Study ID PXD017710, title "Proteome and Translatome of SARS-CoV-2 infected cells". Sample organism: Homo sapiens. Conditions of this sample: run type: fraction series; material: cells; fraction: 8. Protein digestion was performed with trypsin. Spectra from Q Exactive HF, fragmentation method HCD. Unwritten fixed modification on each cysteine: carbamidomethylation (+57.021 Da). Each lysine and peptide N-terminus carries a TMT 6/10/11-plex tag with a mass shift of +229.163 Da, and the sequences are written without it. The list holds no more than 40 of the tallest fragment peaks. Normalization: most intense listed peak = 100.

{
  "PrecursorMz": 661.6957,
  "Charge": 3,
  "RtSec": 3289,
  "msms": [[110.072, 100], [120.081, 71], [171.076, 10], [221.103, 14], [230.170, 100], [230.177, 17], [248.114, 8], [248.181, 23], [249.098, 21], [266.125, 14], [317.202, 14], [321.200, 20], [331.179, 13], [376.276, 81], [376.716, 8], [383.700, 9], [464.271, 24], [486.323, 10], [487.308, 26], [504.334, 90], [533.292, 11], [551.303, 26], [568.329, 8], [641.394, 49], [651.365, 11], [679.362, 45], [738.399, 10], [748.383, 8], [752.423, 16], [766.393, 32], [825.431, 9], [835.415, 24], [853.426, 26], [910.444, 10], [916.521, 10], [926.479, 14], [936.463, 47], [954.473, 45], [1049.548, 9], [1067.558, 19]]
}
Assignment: SFSQSSTLFQHQK
Reliability: very strong
Modifications: only the fixed ones
Formula: C83[13C]8H141N21[15N]2O26
Theoretical neutral mass: 1982.0627 Da
Error: +1.3 ppm
Bond coverage: 11 of 12
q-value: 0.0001
Protein match: Zinc finger protein 22 (ZNF22, P17026)
Location: 63-75
Precursor neutral mass: 1982.065 Da
What each peak is: 376.276 y1 | 504.334 y2 | 641.394 y3 | 321.200 y3++ | 916.521 y5 | 317.202 b1 | 464.271 b2 | 551.303 b3 | 679.362 b4 | 766.393 b5 | 853.426 b6 | 954.473 b7 | 1067.558 b8 | 486.323 y2-H2O | 487.308 y2-NH3 | 752.423 y4-NH3 | 376.716 y4-NH3++ | 825.431 y12-NH3++ | 533.292 b3-H2O | 748.383 b5-H2O | 835.415 b6-H2O | 936.463 b7-H2O | 1049.548 b8-H2O | 651.365 a4 | 738.399 a5 | 926.479 a7 | 266.125 internal-QH | 110.072 imm. H | 120.081 imm. F | 230.170 tag ion